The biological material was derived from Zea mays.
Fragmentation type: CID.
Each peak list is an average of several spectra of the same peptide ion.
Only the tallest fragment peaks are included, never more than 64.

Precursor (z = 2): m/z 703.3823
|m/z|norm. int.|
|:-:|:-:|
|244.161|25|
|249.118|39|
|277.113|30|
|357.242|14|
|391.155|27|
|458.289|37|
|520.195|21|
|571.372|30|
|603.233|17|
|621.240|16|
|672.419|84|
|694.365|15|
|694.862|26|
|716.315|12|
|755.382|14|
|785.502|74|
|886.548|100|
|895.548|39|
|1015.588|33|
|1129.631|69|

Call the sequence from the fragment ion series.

The neutral mass calculated from the precursor m/z 703.3823 and charge 2+ is 1404.750 Da.

Take water plus a proton (19.018) as the start and read the y series from the C-terminus:
y2 244.161: +225.143 = a gap that may be K + P (this step gives no order)
y3 357.242: +113.081 = L/I
y4 458.289: +101.047 = T
y5 571.372: +113.083 = L/I
y6 672.419: +101.047 = T
y7 785.502: +113.083 = L/I
y8 886.548: +101.046 = T
y9 1015.588: +129.040 = E
y10 1129.631: +114.043 = N
Last y -> MH+ (whole peptide): 276.13 = a gap that may be E + F (this step gives no order)

b-ion ladder, read starting at the N-terminus, from a single proton (1.007):
b2 277.113: +276.106 = a gap that may be E + F (this step gives no order)
b3 391.155: +114.042 = N
b4 520.195: +129.040 = E
b5 621.240: +101.045 = T

These singly charged ions give only part of the sequence: [276.106]NETLTLTL[225.143]. Read L as L or I.

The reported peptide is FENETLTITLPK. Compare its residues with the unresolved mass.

276.106 = FE (calculated 276.111)
225.143 = PK (calculated 225.148)
Whole peptide: calculated 1404.750 Da, measured 1404.750.

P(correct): 99%
Assignments:
244.161	y2
249.118	a2
277.113	b2
357.242	y3
391.155	b3
458.289	y4
520.195	b4
571.372	y5
603.233	b5-H2O
621.240	b5
672.419	y6
694.365	parent-H2O++
694.862	parent-NH3++
716.315	b6-H2O
785.502	y7
886.548	y8
1015.588	y9
1129.631	y10